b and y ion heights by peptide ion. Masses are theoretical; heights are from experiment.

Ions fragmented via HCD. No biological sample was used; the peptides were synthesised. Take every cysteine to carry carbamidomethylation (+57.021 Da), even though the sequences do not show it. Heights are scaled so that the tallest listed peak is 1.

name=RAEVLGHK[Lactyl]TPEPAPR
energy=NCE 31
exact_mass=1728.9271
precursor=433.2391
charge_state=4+
#Mass,norm. int.,assignment
136.589,0.01,y2++
172.108,0.02,y3++
175.119,0.12,y1+
179.098,0.01,b3++
220.634,0.19,y4++
228.146,0.02,b2+
228.632,0.01,b4++
255.145,0.09,b7+++
272.172,0.25,y2+
285.174,0.02,b5++
313.685,0.03,b6++
321.851,0.01,b8+++
323.178,0.01,y8+++
333.682,0.01,y6++
343.209,0.10,y3+
355.533,0.04,b9+++
357.188,0.12,b3+
382.214,0.04,b7++
387.884,0.02,b10+++
430.898,0.02,b11+++
440.262,1.00,y4+
456.257,0.23,b4+
482.272,0.28,b8++
484.264,0.01,y8++
532.796,0.64,b9++
569.341,0.04,b5+
581.304,0.22,y10++
581.322,0.22,b10++
626.362,0.05,b6+
637.846,0.01,y11++
645.844,0.14,b11++
666.357,0.02,y6+
763.421,0.07,b7+
767.405,0.01,y7+
963.537,0.01,b8+
967.521,0.01,y8+
1064.585,0.01,b9+

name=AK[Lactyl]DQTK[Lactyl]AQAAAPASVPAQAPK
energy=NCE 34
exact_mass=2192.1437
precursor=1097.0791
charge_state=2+
#Mass,norm. int.,assignment
147.113,0.08,y1+
244.166,0.35,y2+
272.160,0.20,b2+
611.351,1.00,y6+
616.294,0.15,b5+
797.452,0.12,y8+
965.541,0.41,y10+
1036.579,0.12,y11+
1107.616,0.18,y12+
1377.749,0.12,y15+

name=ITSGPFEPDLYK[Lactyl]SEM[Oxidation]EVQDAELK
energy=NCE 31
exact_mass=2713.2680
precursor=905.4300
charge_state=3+
#Mass,norm. int.,assignment
147.113,0.98,y1+
215.139,0.40,b2+
260.197,0.59,y2+
288.155,0.26,y5++
389.239,0.43,y3+
460.277,0.49,y4+
575.304,0.78,y5+
603.314,0.24,b6+
647.795,0.08,y11++
703.362,1.00,y6+
710.853,0.05,b12++
732.356,0.49,b7+
747.853,0.05,y12++
802.430,0.53,y7+
892.408,0.14,b15++
931.473,0.56,y8+
943.440,0.05,y15++
944.436,0.24,b9+
991.967,0.11,y16++
1057.520,0.30,b10+
1078.509,0.35,y9+
1207.551,0.56,y10+
1220.583,0.06,b11+
1294.583,0.42,y11+
1420.699,0.02,b12+
1494.699,0.15,y12+
1507.731,0.02,b13+
1636.774,0.06,b14+
1657.763,0.04,y13+

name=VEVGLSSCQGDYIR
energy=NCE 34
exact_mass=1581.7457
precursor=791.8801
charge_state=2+
#Mass,norm. int.,assignment
175.119,0.36,y1+
229.118,0.93,b2+
288.203,0.26,y2+
328.187,0.05,b3+
385.208,0.09,b4+
451.266,0.26,y3+
566.293,0.04,y4+
623.315,0.16,y5+
751.373,0.15,y6+
911.404,0.19,y7+
998.436,0.52,y8+
1085.468,1.00,y9+
1198.552,0.18,y10+
1255.574,0.71,y11+
1354.642,0.31,y12+

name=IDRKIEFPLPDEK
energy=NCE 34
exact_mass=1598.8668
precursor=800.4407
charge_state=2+
#Mass,norm. int.,assignment
147.113,0.04,y1+
229.118,0.08,b2+
276.155,0.17,y2+
391.182,0.04,y3+
423.224,0.05,y7++
488.235,1.00,y4+
601.319,0.04,y5+
698.372,0.80,y6+